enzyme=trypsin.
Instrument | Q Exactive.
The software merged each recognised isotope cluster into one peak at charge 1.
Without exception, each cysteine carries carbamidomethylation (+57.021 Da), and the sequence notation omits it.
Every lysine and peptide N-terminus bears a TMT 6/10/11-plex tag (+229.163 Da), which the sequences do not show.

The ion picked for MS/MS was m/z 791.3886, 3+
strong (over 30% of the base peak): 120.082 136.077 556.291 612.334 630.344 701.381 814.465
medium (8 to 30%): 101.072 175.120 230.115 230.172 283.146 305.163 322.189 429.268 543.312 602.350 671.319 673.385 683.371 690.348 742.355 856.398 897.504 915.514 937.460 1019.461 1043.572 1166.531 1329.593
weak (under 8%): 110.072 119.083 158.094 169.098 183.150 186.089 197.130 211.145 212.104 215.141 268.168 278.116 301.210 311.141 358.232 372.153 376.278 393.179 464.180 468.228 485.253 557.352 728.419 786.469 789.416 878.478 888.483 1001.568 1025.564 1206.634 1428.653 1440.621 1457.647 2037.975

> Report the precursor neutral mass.
A neutral mass of 2371.144 Da follows from (m/z − 1.00728) × 3.

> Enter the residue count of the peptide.
Residues: 19.

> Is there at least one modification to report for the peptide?
Modifications to report: none.

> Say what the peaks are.
175.120 y1+
322.189 y2+
485.253 y3+
556.291 y4+
671.319 y5+
742.355 y6+
856.398 y7+
1019.461 y8+
1166.531 y9+
1329.593 y10+
1457.647 y11+
301.210 b1+
358.232 b2+
429.268 b3+
543.312 b4+
630.344 b5+
701.381 b6+
814.465 b7+
915.514 b8+
1043.572 b9+
1206.634 b10+
158.094 y1-NH3+
305.163 y2-NH3+
468.228 y3-NH3+
1440.621 y11-NH3+
612.334 b5-H2O+
683.371 b6-H2O+
897.504 b8-H2O+
1025.564 b9-H2O+
602.350 a5+
673.385 a6+
786.469 a7+
186.089 internal AN
197.130 internal IT-H2O
212.104 internal TQ-H2O
215.141 internal IT
230.115 internal TQ
278.116 internal YN
283.146 internal YF-CO
311.141 internal YF
372.153 internal NADA
393.179 internal TQY
464.180 internal YNAD
101.072 imm Q
120.082 imm F
136.077 imm Y
230.172 cleaved tag

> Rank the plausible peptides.
AGANSAITQYFYNADAYFR
How sure: 0.99
Other candidates: none in contention

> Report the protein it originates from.
Methylenetetrahydrofolate reductase (metF, Q0KF23), residues 159 to 177.

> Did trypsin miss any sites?
No missed sites.